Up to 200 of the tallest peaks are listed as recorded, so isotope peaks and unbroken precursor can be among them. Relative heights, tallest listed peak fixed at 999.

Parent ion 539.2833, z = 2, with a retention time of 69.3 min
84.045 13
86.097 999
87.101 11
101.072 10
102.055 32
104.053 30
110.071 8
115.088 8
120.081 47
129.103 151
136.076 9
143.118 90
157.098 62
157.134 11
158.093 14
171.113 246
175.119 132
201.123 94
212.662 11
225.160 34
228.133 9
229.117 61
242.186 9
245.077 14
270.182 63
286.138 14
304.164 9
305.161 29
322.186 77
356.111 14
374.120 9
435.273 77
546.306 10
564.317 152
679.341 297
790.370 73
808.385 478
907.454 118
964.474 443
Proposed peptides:
  LGVEDELFR [99%]
Modified residues: none
Calculated monoisotopic mass: 1076.5502 Da
Error: +1.7 ppm
Matched intensity: 97%
Bonds covered: 8 of 8
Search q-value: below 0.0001
Neutral mass: 1076.552 Da
Order not fixed by the main ion series: none
Annotation:
84.05	immonium E-H2O
86.10	immonium L/I
87.10	immonium L/I+i
102.06	immonium E
120.08	immonium F
129.10	int GV-CO
143.12	a2
157.10	int GV
158.09	y1-NH3
171.11	b2
175.12	y1
201.12	int VE-CO
229.12	int VE
242.19	a3
245.08	int ED
270.18	b3
286.14	int GVE
305.16	y2-NH3
322.19	y2
356.11	int EDE-H2O
374.12	int EDE
435.27	y3
546.31	y4-H2O
564.32	y4
679.34	y5
790.37	y6-H2O
808.39	y6
907.45	y7
964.47	y8

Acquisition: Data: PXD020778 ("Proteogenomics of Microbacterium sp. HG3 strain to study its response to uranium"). Organism: Microbacterium sp. Experimental condition: strain: HG3. Cleavage enzyme: trypsin. Acquired on Q Exactive HF.